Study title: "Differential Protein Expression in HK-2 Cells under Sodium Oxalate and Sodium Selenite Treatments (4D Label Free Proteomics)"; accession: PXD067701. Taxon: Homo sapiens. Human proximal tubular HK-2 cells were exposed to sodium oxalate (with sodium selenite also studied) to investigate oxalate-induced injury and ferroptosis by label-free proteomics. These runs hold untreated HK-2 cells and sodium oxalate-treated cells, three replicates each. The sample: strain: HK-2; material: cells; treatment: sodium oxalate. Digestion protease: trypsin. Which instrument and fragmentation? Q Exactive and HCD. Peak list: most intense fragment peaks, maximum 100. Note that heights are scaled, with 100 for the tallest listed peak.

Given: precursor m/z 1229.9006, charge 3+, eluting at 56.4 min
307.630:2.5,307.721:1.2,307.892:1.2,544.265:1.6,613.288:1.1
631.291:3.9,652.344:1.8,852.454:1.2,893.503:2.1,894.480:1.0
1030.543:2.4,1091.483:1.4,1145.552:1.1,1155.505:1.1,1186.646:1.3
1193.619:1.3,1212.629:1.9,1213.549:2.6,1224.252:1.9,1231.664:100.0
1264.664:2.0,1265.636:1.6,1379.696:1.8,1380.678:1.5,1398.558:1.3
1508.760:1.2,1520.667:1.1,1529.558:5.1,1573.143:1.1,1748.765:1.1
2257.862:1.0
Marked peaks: 307.630 (b5-NH3 2+) | 544.265 (b4) | 613.288 (b5-H2O) | 631.291 (b5) | 893.503 (y8) | 1030.543 (y9) | 1193.619 (y10) | 1264.664 (y11) | 1379.696 (y12) | 1520.667 (y25-NH3 2+) | 1748.765 (b29-NH3 2+)
Interpretation: YKDHSPC(cam)YGYQWLSEEHQDAYHSANLVFSR
Confidence in the match: about even